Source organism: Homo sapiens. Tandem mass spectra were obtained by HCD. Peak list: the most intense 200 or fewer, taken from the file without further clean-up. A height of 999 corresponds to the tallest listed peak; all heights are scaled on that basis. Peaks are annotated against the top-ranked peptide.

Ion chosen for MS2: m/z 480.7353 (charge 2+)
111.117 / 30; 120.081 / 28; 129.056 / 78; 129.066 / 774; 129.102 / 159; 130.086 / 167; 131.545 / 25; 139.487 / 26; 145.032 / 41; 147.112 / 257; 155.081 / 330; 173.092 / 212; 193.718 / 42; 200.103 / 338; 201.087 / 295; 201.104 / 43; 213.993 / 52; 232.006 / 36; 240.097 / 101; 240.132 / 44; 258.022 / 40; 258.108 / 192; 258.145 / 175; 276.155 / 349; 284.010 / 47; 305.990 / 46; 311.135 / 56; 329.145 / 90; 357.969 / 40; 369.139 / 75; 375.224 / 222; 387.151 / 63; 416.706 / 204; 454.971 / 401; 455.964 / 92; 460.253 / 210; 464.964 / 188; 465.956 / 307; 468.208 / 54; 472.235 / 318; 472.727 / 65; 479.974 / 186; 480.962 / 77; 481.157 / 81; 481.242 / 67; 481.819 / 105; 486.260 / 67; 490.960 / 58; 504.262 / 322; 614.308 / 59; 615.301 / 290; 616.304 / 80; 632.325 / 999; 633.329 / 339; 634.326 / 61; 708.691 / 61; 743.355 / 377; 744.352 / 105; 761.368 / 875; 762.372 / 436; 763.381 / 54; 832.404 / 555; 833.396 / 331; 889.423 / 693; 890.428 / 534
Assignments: 632.325 -> y_5, 761.368 -> y_6, 129.066 -> b_2, 889.423 -> y_8, 832.404 -> y_7, 890.428 -> y_8 iso1, 762.372 -> y_6 iso1, 743.355 -> y_6-H2O, 276.155 -> y_2, 633.329 -> y_5 iso1, 200.103 -> b_3, 504.262 -> y_4, 201.087 -> int AE, 615.301 -> y_5-NH3, 147.112 -> y_1, 375.224 -> y_3, 173.092 -> int AE-CO, 416.706 -> y_7++, 258.108 -> int EQ, 258.145 -> y_2-H2O, 130.086 -> y_1-NH3, 129.102 -> y_1-H2O, 744.352 -> y_6-H2O iso1, 240.097 -> int EQ-H2O, 329.145 -> b_4, 616.304 -> y_5-NH3 iso1, 369.139 -> int EQE-H2O, 486.260 -> y_4-H2O, 387.151 -> int EQE, 634.326 -> y_5 iso2, 614.308 -> y_5-H2O, 311.135 -> b_4-H2O, 763.381 -> y_6 iso2, 201.104 -> b_3 iso1
Best match: AGAEQEVEK
Conf.: confident, 99%
Chemical formula: C39H65N11O17; Theoretical neutral mass: 959.4560 Da; Explained intensity: 73%; Bonds covered: 8 of 8; Stretches of unproven order: none